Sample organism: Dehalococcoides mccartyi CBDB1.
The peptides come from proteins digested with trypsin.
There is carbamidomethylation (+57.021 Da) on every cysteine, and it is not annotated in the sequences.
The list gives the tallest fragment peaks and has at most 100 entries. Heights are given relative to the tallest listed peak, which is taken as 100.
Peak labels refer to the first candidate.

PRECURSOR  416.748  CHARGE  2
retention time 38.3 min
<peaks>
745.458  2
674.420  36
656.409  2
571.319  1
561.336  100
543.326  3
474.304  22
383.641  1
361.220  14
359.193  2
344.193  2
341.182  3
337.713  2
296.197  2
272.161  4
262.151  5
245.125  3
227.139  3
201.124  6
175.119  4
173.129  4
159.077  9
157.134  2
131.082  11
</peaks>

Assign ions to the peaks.
mz,ion
131.082,a2
159.077,b2
173.129,int. IS-CO
175.119,y1
201.124,int. IS
245.125,y2-NH3
262.151,y2
272.161,b3
337.713,y6(2+)
341.182,b4-H2O
344.193,y3-NH3
359.193,b4
361.220,y3
474.304,y4
543.326,y5-H2O
561.336,y5
656.409,y6-H2O
674.420,y6
745.458,y7

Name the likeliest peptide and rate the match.
SAISLVSR - 0.99

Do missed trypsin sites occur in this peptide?
Zero.

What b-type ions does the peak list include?
b2, b3 and b4.

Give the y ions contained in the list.
y1, y2, y3, y4, y5, y6 and y7.